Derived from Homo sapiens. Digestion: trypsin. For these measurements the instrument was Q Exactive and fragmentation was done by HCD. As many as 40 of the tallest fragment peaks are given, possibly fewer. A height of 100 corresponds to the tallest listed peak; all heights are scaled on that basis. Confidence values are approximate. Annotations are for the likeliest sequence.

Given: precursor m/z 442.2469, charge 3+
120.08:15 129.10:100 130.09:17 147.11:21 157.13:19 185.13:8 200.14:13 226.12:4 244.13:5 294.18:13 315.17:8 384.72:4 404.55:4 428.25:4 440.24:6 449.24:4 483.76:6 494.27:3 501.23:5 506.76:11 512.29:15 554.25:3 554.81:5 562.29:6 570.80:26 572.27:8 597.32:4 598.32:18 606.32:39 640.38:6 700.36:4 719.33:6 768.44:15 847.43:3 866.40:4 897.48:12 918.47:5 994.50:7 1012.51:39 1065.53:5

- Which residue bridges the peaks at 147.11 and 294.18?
  Subtraction gives 147.07, which matches the residue mass of phenylalanine (F) (147.07).

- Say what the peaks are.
  - 120.08: F immonium
- 129.10: y1-18
- 130.09: y1-17
- 147.11: y1
- 157.13: a2
- 185.13: b2
- 200.14: int. AK
- 244.13: int. KD
- 294.18: y2
- 315.17: int. AKD
- 384.72: y7^2
- 404.55: y11^3
- 428.25: b4
- 440.24: y8-18^2
- 449.24: y8^2
- 494.27: y4-18
- 506.76: y9^2
- 512.29: y4
- 562.29: y10-17^2
- 570.80: y10^2
- 597.32: y11-18^2
- 606.32: y11^2
- 640.38: y5
- 768.44: y7
- 897.48: y8
- 994.50: y9-18
- 1012.51: y9

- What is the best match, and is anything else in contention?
  * IAKDEGAKAFFK [high, 99%]